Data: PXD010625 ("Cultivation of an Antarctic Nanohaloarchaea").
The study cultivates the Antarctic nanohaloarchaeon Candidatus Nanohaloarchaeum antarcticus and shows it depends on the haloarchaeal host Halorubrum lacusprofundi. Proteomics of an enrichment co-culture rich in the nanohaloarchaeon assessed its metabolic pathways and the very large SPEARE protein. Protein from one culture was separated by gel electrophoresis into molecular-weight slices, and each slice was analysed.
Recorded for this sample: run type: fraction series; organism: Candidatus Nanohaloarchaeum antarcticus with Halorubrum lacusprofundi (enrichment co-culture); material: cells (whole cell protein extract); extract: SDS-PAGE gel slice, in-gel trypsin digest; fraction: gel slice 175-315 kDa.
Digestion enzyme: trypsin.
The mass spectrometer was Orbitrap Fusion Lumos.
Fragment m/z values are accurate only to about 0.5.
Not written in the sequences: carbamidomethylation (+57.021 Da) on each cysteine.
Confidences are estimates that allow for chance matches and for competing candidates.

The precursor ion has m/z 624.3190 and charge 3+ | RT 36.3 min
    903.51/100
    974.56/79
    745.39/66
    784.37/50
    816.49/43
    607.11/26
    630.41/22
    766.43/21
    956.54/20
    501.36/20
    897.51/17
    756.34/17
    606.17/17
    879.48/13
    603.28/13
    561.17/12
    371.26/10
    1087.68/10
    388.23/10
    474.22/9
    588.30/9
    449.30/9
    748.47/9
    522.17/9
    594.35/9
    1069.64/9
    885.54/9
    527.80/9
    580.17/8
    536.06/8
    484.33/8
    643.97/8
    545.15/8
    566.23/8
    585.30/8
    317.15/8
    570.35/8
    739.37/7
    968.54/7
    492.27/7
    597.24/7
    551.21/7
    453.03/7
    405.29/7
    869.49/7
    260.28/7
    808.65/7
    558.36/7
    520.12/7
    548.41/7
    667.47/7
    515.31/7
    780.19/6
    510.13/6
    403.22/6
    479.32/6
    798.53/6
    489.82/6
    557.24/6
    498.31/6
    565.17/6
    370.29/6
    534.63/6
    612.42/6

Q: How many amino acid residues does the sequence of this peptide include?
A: Its length is 17 residues.

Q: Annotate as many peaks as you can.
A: [(260.28, "y2"), (370.29, "y3-H2O"), (371.26, "y3-NH3"), (388.23, "y3"), (405.29, "b4"), (449.30, "b8^2"), (474.22, "b5-H2O"), (484.33, "y4-NH3"), (492.27, "b5"), (501.36, "y4"), (603.28, "b6-H2O"), (630.41, "y5"), (745.39, "y6"), (756.34, "a7"), (766.43, "b7-H2O"), (784.37, "b7"), (798.53, "y7-H2O"), (816.49, "y7"), (879.48, "b8-H2O"), (885.54, "y8-H2O"), (897.51, "b8"), (903.51, "y8"), (956.54, "y9-H2O"), (968.54, "b9"), (974.56, "y9"), (1069.64, "y10-H2O"), (1087.68, "y10")]

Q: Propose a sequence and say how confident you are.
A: FGVTSEYLASADELQIK
P(correct): 99%
Alternatives: none in contention

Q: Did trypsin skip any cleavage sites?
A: Count: 0.

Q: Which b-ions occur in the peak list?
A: b4, b5, b7, b8 and b9.

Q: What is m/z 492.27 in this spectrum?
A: Identity of m/z 492.27: b5 - the first 5 residues (FGVTS), charge 1+.

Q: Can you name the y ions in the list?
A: y2, y3, y4, y5, y6, y7, y8, y9 and y10.